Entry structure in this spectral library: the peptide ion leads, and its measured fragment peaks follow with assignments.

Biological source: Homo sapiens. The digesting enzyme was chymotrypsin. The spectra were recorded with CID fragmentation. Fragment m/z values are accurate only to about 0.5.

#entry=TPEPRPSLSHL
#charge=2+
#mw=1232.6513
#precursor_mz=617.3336
Mass|Rel. Int.|Ion
251.2|2|y2-H2O
269.2|6|y2
310.2|2|b3-H2O
328.2|5|b3
356.2|4|y3
399.3|3|
443.9|2|
452.5|2|
453.7|22|y8 2+
454.4|4|
486.2|2|
498.4|4|
500.2|4|
501.4|3|
509.3|7|
515.9|8|
518.4|13|y9 2+
520.8|5|
526.2|2|
528.5|9|
529.8|8|
533.8|4|
534.8|3|
537.9|24|
538.9|7|
542.9|32|
543.6|7|
545.7|100|
551.9|45|b10 2+
553.1|3|
557.7|2|
560.9|48|
566.8|14|y10 2+
567.4|4|
572.5|5|
573.3|2|
581.4|5|b5
582.3|2|b5 isotope
586.4|5|
593.4|3|
594.5|4|
595.5|47|
596.3|3|
599.4|19|
600.2|4|
605.0|3|
608.6|41|precursor-H2O 2+
653.4|4|y6
761.5|2|
815.8|4|
816.7|3|
817.9|31|
818.5|6|
819.1|2|
878.5|13|b8
879.4|2|b8 isotope
881.5|4|
906.5|26|y8
907.5|7|y8 isotope
947.5|9|b9-H2O
948.5|3|
965.5|27|b9
966.5|7|b9 isotope
1035.6|4|y9
Assignment confidence: 0.99

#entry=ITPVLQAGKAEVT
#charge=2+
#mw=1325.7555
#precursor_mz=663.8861
Mass|Rel. Int.|Ion
219.2|3|y2
283.2|3|
284.2|3|
315.2|3|
316.2|4|
411.3|3|b4
485.3|4|
488.6|4|
490.5|4|
497.4|8|
499.4|3|
507.7|4|
508.3|5|y10 2+
509.0|6|
524.4|5|b5
539.4|3|
541.1|5|
547.7|12|
548.3|5|
550.4|4|
552.6|3|
555.0|36|b11 2+
556.2|7|
557.0|60|y11 2+
561.3|4|
562.0|3|
570.2|5|
570.9|5|
590.4|9|
595.6|9|b12-H2O 2+
598.4|3|
604.6|100|y6 or b12 2+
646.2|6|
652.4|9|b6
655.1|24|precursor-H2O 2+
675.4|4|y7
684.4|3|
694.4|4|
723.5|8|b7
726.3|4|
727.4|3|
780.4|4|b8
794.5|3|
795.5|3|
797.5|3|
803.5|5|y8
826.4|3|
893.5|4|
894.5|7|
895.5|3|
908.6|5|b9
916.5|3|y9
953.4|3|
954.5|4|
979.6|7|b10
992.5|3|
993.6|8|
994.6|3|
1014.6|3|
1015.6|5|y10
1094.6|3|y11-H2O
1108.6|26|b11
1109.6|9|b11 isotope
1112.6|6|y11
Assignment confidence: 0.99

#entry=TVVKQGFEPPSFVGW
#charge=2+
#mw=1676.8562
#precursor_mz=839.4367
Mass|Rel. Int.|Ion
500.3|4|
555.4|8|
556.4|4|
590.4|12|
591.4|4|
626.4|5|
650.7|4|
652.3|4|
689.5|10|
690.4|8|
692.4|4|y6
700.5|8|
709.1|25|b13 2+
717.5|5|
724.6|11|
728.3|4|
729.3|6|
737.7|12|b14 2+
739.7|24|y13 2+
740.6|7|
753.1|4|
760.4|16|b7
761.4|7|b7 isotope
762.3|4|
765.5|4|
766.7|4|
771.2|4|
774.2|18|
780.5|7|
785.3|5|
788.8|5|
789.4|100|y7
790.4|64|y7 isotope
791.4|13|
795.7|4|
799.3|5|
809.1|5|
813.1|4|
817.6|5|
821.3|6|
822.2|11|
827.5|6|
828.4|5|
830.7|11|precursor-H2O 2+
872.5|5|b8-NH3
880.6|5|
883.9|6|
889.5|85|b8
890.5|45|b8 isotope
891.4|8|
918.4|8|y8
919.4|7|
934.6|15|
986.5|4|b9
987.7|4|
1022.5|4|
1052.6|6|
1065.3|4|
1123.6|14|
1124.6|8|
1250.6|7|y11
1251.6|5|y11 isotope
1317.7|5|b12
1318.7|6|
Assignment confidence: 0.99